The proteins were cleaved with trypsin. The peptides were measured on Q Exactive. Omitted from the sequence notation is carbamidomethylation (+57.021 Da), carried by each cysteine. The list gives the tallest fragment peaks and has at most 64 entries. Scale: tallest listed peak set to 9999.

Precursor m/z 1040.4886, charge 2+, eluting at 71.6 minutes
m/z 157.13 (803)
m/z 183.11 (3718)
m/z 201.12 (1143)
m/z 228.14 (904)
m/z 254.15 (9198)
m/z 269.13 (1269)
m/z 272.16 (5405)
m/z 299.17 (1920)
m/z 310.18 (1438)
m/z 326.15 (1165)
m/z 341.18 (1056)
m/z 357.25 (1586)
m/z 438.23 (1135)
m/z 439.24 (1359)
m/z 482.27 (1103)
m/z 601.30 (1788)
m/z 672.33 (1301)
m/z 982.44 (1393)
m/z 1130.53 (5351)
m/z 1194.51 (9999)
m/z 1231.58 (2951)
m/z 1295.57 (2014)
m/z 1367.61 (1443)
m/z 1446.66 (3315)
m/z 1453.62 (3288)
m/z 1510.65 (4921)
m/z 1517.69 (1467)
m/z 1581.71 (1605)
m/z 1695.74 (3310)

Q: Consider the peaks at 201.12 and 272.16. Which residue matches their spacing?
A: The two peaks differ by 71.04; this matches alanine (A), residue mass 71.04.

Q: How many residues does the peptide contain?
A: 19 residues long.

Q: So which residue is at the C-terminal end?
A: That is lysine (K).

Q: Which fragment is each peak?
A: 310.18: y2, 438.23: y3, 601.30: y4, 672.33: y5, 982.44: y7, 1194.51: y9, 1295.57: y10, 1453.62: y12, 1510.65: y13, 1581.71: y14, 1695.74: y15, 201.12: b2, 272.16: b3, 1130.53: y9-CH4SO, 1446.66: y13-CH4SO, 1517.69: y14-CH4SO, 183.11: b2-H2O, 254.15: b3-H2O, 482.27: b5-NH3, 228.14: internal IN, 299.17: internal AIN

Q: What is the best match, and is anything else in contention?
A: LSAINAGSATPDYM(+15.99)AYQYK [almost certain]

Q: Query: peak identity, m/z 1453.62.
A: Peak at m/z 1453.62, assigned y12: the last 12 residues (SATPDYMAYQYK), charge 1+.

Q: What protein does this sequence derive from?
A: Glyceraldehyde-3-phosphate dehydrogenase (GAPD1, B8BQU2, Thalassiosira pseudonana), residues 64 to 82.

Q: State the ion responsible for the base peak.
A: The ion y9 gives the peak at m/z 1194.51; it corresponds to the last 9 residues (PDYMAYQYK), charge 1+.

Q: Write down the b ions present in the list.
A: b2 and b3.